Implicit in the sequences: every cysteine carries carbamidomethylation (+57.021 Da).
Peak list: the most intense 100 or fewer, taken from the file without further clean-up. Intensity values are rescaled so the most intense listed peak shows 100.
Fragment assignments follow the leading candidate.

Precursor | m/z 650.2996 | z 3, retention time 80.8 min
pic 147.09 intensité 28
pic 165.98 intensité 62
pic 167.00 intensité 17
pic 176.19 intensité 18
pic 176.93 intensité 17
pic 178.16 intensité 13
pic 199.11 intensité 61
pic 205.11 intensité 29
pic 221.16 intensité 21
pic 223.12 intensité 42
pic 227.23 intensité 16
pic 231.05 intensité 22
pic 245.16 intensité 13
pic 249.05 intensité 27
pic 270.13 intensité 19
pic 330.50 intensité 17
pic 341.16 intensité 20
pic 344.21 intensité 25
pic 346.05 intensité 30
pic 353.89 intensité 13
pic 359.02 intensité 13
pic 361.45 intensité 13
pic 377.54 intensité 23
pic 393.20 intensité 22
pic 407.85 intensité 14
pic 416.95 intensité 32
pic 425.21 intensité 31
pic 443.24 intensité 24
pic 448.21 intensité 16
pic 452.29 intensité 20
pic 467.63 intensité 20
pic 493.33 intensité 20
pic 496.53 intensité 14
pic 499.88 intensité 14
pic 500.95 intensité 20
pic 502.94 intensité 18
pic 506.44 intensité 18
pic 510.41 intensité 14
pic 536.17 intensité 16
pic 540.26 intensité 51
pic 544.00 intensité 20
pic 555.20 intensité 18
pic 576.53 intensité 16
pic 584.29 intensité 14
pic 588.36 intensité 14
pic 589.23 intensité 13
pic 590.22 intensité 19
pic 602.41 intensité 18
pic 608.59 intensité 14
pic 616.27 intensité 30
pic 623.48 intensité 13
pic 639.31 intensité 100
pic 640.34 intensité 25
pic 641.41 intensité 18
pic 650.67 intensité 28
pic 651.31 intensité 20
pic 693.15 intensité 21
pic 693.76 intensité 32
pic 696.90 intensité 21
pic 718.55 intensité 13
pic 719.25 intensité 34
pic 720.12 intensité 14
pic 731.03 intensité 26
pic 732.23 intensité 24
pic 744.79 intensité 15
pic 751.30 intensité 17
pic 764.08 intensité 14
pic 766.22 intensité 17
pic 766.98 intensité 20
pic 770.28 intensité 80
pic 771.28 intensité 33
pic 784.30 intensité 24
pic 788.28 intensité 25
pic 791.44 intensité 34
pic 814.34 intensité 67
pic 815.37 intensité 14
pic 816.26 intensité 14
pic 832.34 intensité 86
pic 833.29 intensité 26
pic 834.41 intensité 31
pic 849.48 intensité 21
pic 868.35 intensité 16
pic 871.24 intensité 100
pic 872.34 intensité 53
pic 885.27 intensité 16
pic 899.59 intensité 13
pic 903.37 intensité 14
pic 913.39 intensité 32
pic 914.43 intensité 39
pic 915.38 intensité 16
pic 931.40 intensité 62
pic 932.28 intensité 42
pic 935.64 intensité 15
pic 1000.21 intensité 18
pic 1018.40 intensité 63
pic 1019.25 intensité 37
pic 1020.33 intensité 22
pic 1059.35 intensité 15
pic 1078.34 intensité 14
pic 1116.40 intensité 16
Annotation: 147.09 is y1 +K, 425.21 is y3 +YD, 540.26 is y4 +D, 639.31 is y5 +V, 770.28 is y6 +M, 871.24 is y7 +T, 1018.40 is y8 +F, 616.27 is b5, 832.34 is b7 +DT, 416.95 is b7++, 931.40 is b8 +V, 590.22 is b10++ +FT, 814.34 is b7-H2O, 640.34 is y5 isotope, 771.28 is y6 isotope, 815.37 is b7-H2O isotope, 833.29 is b7 isotope, 872.34 is y7 isotope, 932.28 is b8 isotope, 1019.25 is y8 isotope
What it could be:
- AFM(ox)HLDTVFTMVDYDK	very strong, 99%
Theoretical neutral mass: 1947.8747 Da | Bonds covered: 9 of 15 | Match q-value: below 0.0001 | Species: Filifactor alocis | Precursor neutral mass: 1947.877 Da

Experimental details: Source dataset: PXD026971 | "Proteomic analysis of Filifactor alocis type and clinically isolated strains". The analysed material came from Filifactor alocis. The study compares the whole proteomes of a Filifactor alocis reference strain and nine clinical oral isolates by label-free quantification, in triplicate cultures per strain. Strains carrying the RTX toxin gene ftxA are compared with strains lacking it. Sample conditions: material: cells; medium: fastidious anaerobe agar; time: 3 days; extract: tryptic digest (PreOmics iST). The digest was prepared with trypsin. The peptide ions were fragmented by HCD; the mass spectrometer was Orbitrap Fusion. Expect fragment mass errors of up to 0.5 m/z.